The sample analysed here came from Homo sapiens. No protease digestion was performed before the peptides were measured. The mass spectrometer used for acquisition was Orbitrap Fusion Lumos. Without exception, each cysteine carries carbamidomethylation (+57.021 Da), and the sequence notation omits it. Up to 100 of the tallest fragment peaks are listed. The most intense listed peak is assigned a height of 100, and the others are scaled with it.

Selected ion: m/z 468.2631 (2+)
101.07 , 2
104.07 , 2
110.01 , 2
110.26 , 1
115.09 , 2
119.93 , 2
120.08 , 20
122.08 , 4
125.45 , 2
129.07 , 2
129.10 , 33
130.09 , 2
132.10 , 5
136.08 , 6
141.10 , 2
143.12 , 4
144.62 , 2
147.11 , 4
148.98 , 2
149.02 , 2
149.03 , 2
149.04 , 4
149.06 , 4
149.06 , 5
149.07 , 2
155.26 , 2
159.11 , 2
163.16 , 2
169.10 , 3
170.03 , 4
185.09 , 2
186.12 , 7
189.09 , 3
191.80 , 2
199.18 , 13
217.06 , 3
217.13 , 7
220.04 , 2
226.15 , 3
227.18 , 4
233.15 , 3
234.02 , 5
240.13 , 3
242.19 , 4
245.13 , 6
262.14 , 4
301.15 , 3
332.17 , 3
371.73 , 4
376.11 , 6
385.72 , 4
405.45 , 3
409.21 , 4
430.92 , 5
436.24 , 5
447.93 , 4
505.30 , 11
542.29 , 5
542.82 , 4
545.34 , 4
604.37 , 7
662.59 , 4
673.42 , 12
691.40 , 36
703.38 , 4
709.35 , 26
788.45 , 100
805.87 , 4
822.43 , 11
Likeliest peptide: FPSVGKSTL, probability 0.99
Chemical formula: C43H70N10O13 | Organism: Homo sapiens
Fragment annotation: 788.45 -> y(8) | 691.40 -> y(7) | 120.08 -> imm. F | 505.30 -> y(5) | 604.37 -> y(6) | 186.12 -> internal GK | 217.13 -> a(2) | 245.13 -> b(2) | 132.10 -> y(1) | 385.72 -> y(8)-H2O 2+ | 233.15 -> y(2) | 189.09 -> internal ST | 185.09 -> internal PS